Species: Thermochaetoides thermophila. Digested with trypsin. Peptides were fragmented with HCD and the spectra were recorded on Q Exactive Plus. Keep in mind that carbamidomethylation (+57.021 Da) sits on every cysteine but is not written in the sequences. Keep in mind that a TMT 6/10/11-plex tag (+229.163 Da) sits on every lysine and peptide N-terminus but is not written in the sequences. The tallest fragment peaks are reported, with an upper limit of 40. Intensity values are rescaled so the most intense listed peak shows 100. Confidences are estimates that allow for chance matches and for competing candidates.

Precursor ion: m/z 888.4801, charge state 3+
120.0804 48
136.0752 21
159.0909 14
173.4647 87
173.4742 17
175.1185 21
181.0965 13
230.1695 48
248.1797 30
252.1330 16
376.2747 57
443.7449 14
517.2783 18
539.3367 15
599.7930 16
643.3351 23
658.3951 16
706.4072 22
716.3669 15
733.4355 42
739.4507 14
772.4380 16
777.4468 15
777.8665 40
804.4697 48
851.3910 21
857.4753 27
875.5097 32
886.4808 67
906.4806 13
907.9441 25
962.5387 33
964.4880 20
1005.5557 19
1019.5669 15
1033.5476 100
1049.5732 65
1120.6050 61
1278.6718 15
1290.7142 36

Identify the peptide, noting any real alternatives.
IVSENNFPTAAGLASSAAGFAALVR (almost certain)

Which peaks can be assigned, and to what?
175.1185 y(1); 733.4355 y(7); 804.4697 y(8); 875.5097 y(9); 962.5387 y(10); 1049.5732 y(11); 1120.6050 y(12); 1290.7142 y(14); 658.3951 b(4); 772.4380 b(5); 886.4808 b(6); 1033.5476 b(7); 1005.5557 a(7); 120.0804 imm(F); 230.1695 intact tag

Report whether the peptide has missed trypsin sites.
No.

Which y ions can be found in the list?
y1, y7, y8, y9, y10, y11, y12 and y14.

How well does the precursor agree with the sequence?
Compared with the calculated m/z (888.4833), the error amounts to -3.6 ppm.

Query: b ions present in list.
b4, b5, b6 and b7.